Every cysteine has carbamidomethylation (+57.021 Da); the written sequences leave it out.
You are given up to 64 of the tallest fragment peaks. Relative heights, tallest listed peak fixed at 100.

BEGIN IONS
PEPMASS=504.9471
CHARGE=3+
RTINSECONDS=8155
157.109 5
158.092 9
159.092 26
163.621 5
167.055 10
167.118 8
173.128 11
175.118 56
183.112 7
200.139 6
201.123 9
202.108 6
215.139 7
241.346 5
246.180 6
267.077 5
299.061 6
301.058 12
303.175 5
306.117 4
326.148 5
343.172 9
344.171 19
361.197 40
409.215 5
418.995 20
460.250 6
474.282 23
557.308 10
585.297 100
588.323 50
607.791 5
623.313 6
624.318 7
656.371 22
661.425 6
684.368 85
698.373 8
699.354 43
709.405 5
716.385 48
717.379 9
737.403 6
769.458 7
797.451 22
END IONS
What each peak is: 175.118: y1 +R, 361.197: y2 +W, 474.282: y3 +L, 588.323: y4 +N, 716.385: y5 +Q, 343.172: b3 +ADR, 585.297: b5 +IE, 684.368: b6 +V, 797.451: b7 +I, 157.109: y1-H2O, 158.092: y1-NH3, 344.171: y2-NH3, 699.354: y5-NH3, 326.148: b3-NH3, 656.371: a6, 769.458: a7, 159.092: W immonium
Call: ADRIEVIQNLWR 99%
Precursor mass error: -0.9 ppm
Share of listed intensity explained: 74%
Backbone bonds with an ion: 8 of 11
Protein: Ribosome assembly protein METTL17, mitochondrial (Mettl17, Q3U2U7)
Organism: Mus musculus
Measured neutral mass: 1511.819 Da
Residues whose order the peaks leave open: A1-R3, I4-E5

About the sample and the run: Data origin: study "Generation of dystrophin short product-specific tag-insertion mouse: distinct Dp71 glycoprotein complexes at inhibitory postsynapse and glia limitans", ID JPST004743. The sample was prepared from Mus musculus. enzyme=trypsin. Setup: Q Exactive, HCD.